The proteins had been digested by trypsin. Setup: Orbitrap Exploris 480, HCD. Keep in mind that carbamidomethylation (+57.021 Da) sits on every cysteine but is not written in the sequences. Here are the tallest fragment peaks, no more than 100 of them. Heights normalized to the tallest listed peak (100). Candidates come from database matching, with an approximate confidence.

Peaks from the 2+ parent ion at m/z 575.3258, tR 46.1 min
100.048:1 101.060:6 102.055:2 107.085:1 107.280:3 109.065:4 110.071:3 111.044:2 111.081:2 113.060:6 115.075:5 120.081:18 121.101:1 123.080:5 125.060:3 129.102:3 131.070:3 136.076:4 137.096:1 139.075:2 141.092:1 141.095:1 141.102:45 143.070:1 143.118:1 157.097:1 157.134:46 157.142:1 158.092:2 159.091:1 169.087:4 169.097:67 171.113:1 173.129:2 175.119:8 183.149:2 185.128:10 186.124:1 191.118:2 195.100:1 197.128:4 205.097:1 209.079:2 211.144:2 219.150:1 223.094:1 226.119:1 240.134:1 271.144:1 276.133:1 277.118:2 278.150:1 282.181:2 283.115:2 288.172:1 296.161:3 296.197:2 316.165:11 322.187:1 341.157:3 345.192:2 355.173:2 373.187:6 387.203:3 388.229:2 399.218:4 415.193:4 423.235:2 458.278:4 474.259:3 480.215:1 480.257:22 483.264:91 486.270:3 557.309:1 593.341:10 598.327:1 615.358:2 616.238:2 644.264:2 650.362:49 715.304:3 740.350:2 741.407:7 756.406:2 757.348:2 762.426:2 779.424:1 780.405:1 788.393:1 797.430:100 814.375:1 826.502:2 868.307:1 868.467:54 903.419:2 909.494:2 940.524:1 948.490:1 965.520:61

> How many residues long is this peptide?
Residues: 11.

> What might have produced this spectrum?
1. AIPAFGLGTFR - 99%

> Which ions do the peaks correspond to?
immonium F at 120.081, internal PA-CO at 141.102, internal GL-CO at 143.118, a2 at 157.134, y1-NH3 at 158.092, internal PA at 169.097, internal GL at 171.113, y1 at 175.119, internal IP-CO at 183.149, b2 at 185.128, internal FG at 205.097, internal IP at 211.144, internal AFG at 276.133, b3 at 282.181, y5-H2O++ at 288.172, internal PAF at 316.165, y2 at 322.187, internal PAFG at 373.187, y7++ at 399.218, y3 at 423.235, y9-H2O++ at 474.259, y4 at 480.257, y9++ at 483.264, internal PAFGL at 486.270, b6 at 557.309, y5 at 593.341, y6 at 650.362, y7-H2O at 779.424, y7-NH3 at 780.405, y7 at 797.430, y8 at 868.467, y9-NH3 at 948.490, y9 at 965.520